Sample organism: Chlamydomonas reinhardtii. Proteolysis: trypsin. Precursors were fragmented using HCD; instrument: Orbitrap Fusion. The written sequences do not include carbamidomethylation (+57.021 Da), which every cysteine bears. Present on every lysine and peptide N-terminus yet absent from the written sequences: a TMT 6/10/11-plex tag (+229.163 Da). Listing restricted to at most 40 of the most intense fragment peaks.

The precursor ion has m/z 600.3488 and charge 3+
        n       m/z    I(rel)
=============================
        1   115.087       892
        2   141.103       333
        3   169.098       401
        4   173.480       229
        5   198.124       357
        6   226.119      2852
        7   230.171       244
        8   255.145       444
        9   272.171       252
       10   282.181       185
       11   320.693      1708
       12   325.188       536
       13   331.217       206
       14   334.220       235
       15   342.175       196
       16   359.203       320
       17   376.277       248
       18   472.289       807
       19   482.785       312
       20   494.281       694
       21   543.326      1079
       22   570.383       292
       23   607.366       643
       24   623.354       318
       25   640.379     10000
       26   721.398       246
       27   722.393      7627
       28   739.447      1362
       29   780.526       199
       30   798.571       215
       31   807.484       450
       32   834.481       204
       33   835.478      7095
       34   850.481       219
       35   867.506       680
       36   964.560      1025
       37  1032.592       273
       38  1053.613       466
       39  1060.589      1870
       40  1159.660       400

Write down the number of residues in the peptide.
A total of 14 residues.

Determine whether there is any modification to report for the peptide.
No reportable modification.

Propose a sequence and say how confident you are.
TYIDLPQVPALSPR, probability 99%

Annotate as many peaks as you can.
* 272.17 = y(2)
* 359.20 = y(3)
* 472.29 = y(4)
* 543.33 = y(5)
* 640.38 = y(6)
* 320.69 = y(6)(2+)
* 739.45 = y(7)
* 867.51 = y(8)
* 964.56 = y(9)
* 482.79 = y(9)(2+)
* 331.22 = b(1)
* 494.28 = b(2)
* 607.37 = b(3)
* 722.39 = b(4)
* 835.48 = b(5)
* 1060.59 = b(7)
* 1159.66 = b(8)
* 255.15 = y(2)-17
* 342.18 = y(3)-17
* 623.35 = y(6)-17
* 850.48 = y(8)-17
* 807.48 = a(5)
* 1032.59 = a(7)
* 141.10 = internal-PA-28
* 169.10 = internal-PA
* 198.12 = internal-PQ-28
* 226.12 = internal-PQ
* 282.18 = internal-PAL
* 325.19 = internal-PQV
* 230.17 = intact tag

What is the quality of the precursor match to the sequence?
Taking 600.3470 as the calculated m/z, the error equals +3.0 ppm.

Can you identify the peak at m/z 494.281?
Identity of m/z 494.281: b(2) - the first 2 residues (TY), charge 1+.

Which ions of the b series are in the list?
b1, b2, b3, b4, b5, b7 and b8.

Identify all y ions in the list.
y2, y3, y4, y5, y6, y7, y8 and y9.